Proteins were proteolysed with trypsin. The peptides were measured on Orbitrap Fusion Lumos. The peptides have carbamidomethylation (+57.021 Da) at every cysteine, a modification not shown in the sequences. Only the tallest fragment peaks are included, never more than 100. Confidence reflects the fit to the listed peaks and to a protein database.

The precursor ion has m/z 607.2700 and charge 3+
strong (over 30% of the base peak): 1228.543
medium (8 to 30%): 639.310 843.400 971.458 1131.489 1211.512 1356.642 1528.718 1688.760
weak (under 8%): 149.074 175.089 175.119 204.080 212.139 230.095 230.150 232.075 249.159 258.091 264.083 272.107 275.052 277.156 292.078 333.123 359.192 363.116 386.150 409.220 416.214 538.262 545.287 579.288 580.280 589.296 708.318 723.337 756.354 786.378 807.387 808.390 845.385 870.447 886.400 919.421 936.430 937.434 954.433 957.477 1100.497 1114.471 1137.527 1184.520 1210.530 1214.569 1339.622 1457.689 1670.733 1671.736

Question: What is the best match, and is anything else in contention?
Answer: {"MCATKPCQGFTESFR": "firm, 99%"}

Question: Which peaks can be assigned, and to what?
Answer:
* 175.12 = y1
* 204.08 = int CA-28
* 212.14 = int TK-18
* 230.10 = int PC-28
* 230.15 = int TK
* 232.08 = int CA
* 258.09 = int PC
* 264.08 = a2
* 292.08 = b2
* 333.12 = int CAT
* 363.12 = b3
* 386.15 = int PCQ
* 409.22 = y3
* 538.26 = y4
* 639.31 = y5
* 756.35 = y13-17^2
* 786.38 = y6
* 843.40 = y7
* 954.43 = y8-17
* 971.46 = y8
* 1114.47 = y9-17
* 1131.49 = y9
* 1210.53 = y10-18
* 1211.51 = y10-17
* 1228.54 = y10
* 1339.62 = y11-17
* 1356.64 = y11
* 1457.69 = y12
* 1528.72 = y13
* 1670.73 = y14-18
* 1671.74 = y14-17
* 1688.76 = y14
Likely interfering peptide: IYEVEYGPDK/2 at m/z 606.79, with b2 277.16, y3 359.19, y4 416.21, y6 708.32, y7 807.39, y8 936.43